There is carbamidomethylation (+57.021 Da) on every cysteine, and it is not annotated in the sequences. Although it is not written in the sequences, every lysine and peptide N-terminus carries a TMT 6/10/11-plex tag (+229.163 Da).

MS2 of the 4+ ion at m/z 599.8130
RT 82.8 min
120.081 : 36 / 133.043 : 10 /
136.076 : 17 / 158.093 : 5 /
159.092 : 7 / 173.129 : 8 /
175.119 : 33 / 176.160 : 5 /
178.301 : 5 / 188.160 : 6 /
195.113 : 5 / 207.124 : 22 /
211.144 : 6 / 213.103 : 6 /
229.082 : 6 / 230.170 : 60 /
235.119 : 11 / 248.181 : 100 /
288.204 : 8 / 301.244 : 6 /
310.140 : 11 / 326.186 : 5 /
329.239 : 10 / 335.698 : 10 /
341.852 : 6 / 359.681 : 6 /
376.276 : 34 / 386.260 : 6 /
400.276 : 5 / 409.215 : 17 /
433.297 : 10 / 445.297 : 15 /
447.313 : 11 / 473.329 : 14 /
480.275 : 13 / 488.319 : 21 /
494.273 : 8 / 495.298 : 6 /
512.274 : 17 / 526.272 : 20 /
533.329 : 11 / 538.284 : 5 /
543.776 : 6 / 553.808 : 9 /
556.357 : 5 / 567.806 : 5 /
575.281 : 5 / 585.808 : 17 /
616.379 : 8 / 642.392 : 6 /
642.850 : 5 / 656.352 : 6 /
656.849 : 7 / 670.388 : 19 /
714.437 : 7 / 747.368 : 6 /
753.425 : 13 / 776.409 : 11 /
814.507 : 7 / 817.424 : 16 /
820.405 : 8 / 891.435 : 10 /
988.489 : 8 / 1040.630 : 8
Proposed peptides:
1) GVFHM(ox)PHFIPPDCQSLLR [firm]
Modified residues: oxidation on M5; Chemical formula: C106[13C]4H167N28[15N]O27S2; Calculated monoisotopic mass: 2395.2132 Da; Order not fixed by the main ion series: G1-V2, P6-H7, F8-I9, S15-L16
Interpreted peaks:
ion	m/z
y1	175.119
y2	288.204
y4	488.319
y5	616.379
y6	776.409
y7	891.435
y8	988.489
b2	386.260
b3	533.329
b4	670.388
b4^2	335.698
b5	817.424
b5^2	409.215
b7^2	526.272
b9^2	656.352
y1-NH3	158.093
b5-CH4SO	753.425
a4	642.392
internal-PPD	310.140
imm. F	120.081
imm. C(cam)	133.043
whole tag	230.170
b9^2+i	656.849

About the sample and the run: This one is from Mus musculus. The sample: material: spinal cord, Triton X-100 insoluble fraction; extract: 0.5% Triton X-100 insoluble fraction. The protease here was trypsin. Instrument for these spectra: Orbitrap Fusion Lumos.